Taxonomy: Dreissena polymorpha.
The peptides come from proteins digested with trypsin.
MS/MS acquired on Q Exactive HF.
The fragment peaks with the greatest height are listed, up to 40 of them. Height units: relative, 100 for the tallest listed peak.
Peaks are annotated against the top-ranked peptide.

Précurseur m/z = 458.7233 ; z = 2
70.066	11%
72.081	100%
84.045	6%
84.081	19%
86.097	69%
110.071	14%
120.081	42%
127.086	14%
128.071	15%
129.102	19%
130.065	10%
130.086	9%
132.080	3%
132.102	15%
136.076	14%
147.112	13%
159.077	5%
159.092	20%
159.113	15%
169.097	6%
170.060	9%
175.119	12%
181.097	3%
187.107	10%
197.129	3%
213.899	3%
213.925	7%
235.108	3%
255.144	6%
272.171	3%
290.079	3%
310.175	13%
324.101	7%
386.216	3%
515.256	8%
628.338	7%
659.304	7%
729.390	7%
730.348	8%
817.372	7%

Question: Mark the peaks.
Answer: imm(V) (72.081), imm(K-NH3) (84.081), imm(F) (120.081), y1-H2O (129.102), y1-NH3 (130.086), imm(Y) (136.076), y1 (147.112), int SA (159.077), a2 (159.113), b2-H2O (169.097), b2 (187.107), y2 (310.175), y5 (659.304), y6 (730.348), y7 (817.372)

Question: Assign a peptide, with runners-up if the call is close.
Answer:
* VSASDFYK (99%)

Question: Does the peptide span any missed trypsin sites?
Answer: No missed sites.

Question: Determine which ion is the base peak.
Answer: Identity of m/z 72.081: imm(V) - the immonium ion of valine.